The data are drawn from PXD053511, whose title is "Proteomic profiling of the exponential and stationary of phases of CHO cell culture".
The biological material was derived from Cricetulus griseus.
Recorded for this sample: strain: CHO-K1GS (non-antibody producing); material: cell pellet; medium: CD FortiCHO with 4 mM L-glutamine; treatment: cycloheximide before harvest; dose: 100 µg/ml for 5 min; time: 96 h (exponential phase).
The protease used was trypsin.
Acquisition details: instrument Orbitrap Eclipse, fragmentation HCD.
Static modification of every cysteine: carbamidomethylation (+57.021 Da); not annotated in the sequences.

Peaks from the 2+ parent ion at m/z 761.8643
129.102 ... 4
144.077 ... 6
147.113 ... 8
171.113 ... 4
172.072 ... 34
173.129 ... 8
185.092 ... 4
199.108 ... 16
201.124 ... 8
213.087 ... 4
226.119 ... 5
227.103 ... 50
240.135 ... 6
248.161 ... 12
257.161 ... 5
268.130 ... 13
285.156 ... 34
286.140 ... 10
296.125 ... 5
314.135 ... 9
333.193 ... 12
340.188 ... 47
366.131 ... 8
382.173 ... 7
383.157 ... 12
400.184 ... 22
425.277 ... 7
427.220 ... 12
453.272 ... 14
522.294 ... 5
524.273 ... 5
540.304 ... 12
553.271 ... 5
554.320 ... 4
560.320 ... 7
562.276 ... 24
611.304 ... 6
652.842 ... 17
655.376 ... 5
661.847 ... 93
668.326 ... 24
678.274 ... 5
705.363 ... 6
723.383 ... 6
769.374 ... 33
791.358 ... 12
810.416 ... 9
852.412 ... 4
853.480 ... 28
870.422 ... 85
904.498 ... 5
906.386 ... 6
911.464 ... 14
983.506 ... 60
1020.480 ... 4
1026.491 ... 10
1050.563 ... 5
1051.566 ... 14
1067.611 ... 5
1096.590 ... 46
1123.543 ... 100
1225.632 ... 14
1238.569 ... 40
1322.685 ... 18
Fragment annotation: 147.113 = y1 +K | 333.193 = y2 +W | 560.320 = y4 +NI | 723.383 = y5 +Y | 810.416 = y6 +S | 911.464 = y7 +T | 1026.491 = y8 +D | 1123.543 = y9 +P | 562.276 = y9^2 | 1238.569 = y10 +D | 172.072 = b2 +NG | 285.156 = b3 +L | 400.184 = b4 +D | 129.102 = y1-H2O | 553.271 = y9-H2O^2 | 268.130 = b3-NH3 | 382.173 = b4-H2O | 383.157 = b4-NH3 | 144.077 = a2 | 257.161 = a3 | 286.140 = int(GLD) | 296.125 = int(PDT-H2O) | 314.135 = int(PDT) | 678.274 = int(PDTSYN)
Interpretation: NGLDPDTSYNIWK
Confidence: high, 99%
Mods: none
Molecular formula: C68H99N17O23
Calculated monoisotopic mass: 1521.7100 Da
Precursor error: +2.7 ppm
Backbone bonds with an ion: 10 of 12
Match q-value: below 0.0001
Precursor neutral mass: 1521.714 Da
Order not fixed by the main ion series: N1-G2, N10-I11
Likely also present: LSPELLTTGSFETK, charge 2, m/z 761.91; its peaks: 201.124 = b2 | 248.161 = y2 | 427.220 = b4 | 524.273 = y4 | 540.304 = b5 | 611.304 = y5 | 668.326 = y6 | 769.374 = y7 | 870.422 = y8 | 983.506 = y9 | 1096.590 = y10 | 1225.632 = y11 | 1322.685 = y12